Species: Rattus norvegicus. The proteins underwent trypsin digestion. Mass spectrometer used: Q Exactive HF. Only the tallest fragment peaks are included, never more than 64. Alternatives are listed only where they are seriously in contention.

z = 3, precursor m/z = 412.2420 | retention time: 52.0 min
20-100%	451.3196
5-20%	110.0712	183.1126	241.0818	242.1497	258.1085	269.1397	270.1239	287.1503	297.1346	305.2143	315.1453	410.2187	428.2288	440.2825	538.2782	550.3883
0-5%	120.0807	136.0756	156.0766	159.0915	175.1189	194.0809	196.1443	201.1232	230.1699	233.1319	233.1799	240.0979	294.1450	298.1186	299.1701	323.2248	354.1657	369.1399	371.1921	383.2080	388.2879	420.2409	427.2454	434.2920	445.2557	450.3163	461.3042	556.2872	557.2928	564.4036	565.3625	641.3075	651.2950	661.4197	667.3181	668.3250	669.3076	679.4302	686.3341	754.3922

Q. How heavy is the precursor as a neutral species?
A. First m/z − 1.00728, then × 3: 1233.704 Da.

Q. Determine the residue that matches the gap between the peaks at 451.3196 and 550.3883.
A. The spacing of 99.0687 matches valine (V), whose residue mass is 99.0684.

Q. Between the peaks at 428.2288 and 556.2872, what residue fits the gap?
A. The gap is 128.0584, which matches glutamine (Q), residue mass 128.0586.

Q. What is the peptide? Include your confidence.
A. QWLQEVK[TMTpro]
P(correct): 99%

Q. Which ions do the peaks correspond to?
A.
| m/z | ion |
|---|---|
| 451.3196 | y1 |
| 428.2288 | b3 |
| 315.1453 | b2 |
| 287.1503 | a2 |
| 305.2143 | tag ion |
| 550.3883 | y2 |
| 297.1346 | b2-H2O |
| 538.2782 | b4-H2O |
| 410.2187 | b3-H2O |
| 258.1085 | internal QE |
| 242.1497 | internal LQ |
| 298.1186 | b2-NH3 |
| 159.0915 | immonium W |
| 556.2872 | b4 |
| 371.1921 | internal LQE |
| 667.3181 | b5-H2O |
| 679.4302 | y3 |
| 240.0979 | internal QE-H2O |
| 434.2920 | y1-NH3 |
| 661.4197 | y3-H2O |

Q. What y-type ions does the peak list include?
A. y1, y2 and y3.

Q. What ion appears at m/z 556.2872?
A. m/z 556.2872 is due to b4, that is, the first 4 residues (QWLQ), charge 1+.

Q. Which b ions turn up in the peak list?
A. b2, b3 and b4.

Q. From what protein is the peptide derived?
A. Aspartate aminotransferase, mitochondrial (Got2, P00507), residues 339 to 345 (other genes whose proteins hold it: 2).